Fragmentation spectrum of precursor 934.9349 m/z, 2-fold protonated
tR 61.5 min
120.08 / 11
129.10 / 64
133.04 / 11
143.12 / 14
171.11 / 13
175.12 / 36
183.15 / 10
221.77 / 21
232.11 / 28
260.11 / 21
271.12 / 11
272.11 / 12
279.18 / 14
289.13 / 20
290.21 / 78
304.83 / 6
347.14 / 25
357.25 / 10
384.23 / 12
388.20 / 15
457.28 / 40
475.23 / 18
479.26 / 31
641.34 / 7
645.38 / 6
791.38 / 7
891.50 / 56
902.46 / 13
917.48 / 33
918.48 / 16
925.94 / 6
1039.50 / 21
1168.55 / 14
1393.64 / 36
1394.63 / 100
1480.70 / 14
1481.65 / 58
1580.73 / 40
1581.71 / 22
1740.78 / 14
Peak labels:
ion	m/z
y(1) +R	175.12
y(6)	791.38
y(8) +FT	1039.50
y(9) +E	1168.55
y(11) +PE	1394.63
y(12) +S	1481.65
y(13) +V	1580.73
y(14) +C[Carbamidomethyl]	1740.78
b(2) +KC[Carbamidomethyl]	289.13
b(3) +V	388.20
b(4) +S	475.23
b(2)-H2O	271.12
b(2)-NH3	272.11
int(C[Carbamidomethyl]VS)	347.14
F immonium	120.08
C(cam) immonium	133.04
Peptide: KC[Carbamidomethyl]VSPEEFTEIMNQ[Deamidated]R
How sure: fairly high, 85%
Other contenders: KC[Carbamidomethyl]VSPEEFTEIMN[Deamidated]QR (very low, 5%)
Modified residues: carbamidomethylation on C2 and deamidation on Q14
Theoretical neutral mass: 1867.8444 Da
Precursor error: +5.8 ppm
Matched intensity: 42%
Taxon: Homo sapiens
Residues the ladder does not order: P5-E6, F8-T9, E10-Q14

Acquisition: The specimen is from Homo sapiens. Conditions of this sample: material: liver tissue; method: LC-MS/MS, Q Exactive HF. Protein cleavage by trypsin. Precursors were fragmented using HCD.